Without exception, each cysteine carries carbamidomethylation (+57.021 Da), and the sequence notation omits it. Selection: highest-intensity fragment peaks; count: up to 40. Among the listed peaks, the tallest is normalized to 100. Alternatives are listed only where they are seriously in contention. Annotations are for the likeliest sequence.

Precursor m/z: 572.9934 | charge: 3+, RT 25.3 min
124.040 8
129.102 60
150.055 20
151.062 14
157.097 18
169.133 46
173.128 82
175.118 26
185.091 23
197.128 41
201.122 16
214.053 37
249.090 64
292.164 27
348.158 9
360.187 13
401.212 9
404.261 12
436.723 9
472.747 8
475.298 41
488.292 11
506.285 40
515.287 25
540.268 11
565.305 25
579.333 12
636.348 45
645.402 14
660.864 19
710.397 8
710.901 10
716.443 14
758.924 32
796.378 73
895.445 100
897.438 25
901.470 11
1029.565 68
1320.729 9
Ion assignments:
404.26: y3 +TRK
475.30: y4 +A
645.40: y6 +AV
716.44: y7 +A
1029.57: y10 +PTD
515.29: y10++
579.33: y11++ +K
1320.73: y12 +Y
660.86: y12++
710.40: y13++ +V
758.92: y14++ +P
201.12: b2 +SL
129.10: y1-H2O
506.29: y10-H2O++
173.13: a2
710.90: y13++ 13C
Peptide: SLPVYKPTDAAVATRK (almost certain, 99%)
PTMs: none
Precursor error: +0.8 ppm
Protein: Transketolase (ASPBRDRAFT_194499, A0A1L9UPI5)
Neutral mass: 1715.958 Da
Order not shown by the fragments: S1-L2, P7-D9, A11-V12, T14-K16

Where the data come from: Species sampled: Aspergillus brasiliensis CBS 101740. Recorded for this sample: strain: CBS 101740; material: conidia; treatment: untreated control; dose: 0 J/cm2. Digestion: trypsin. MS used: Q Exactive HF.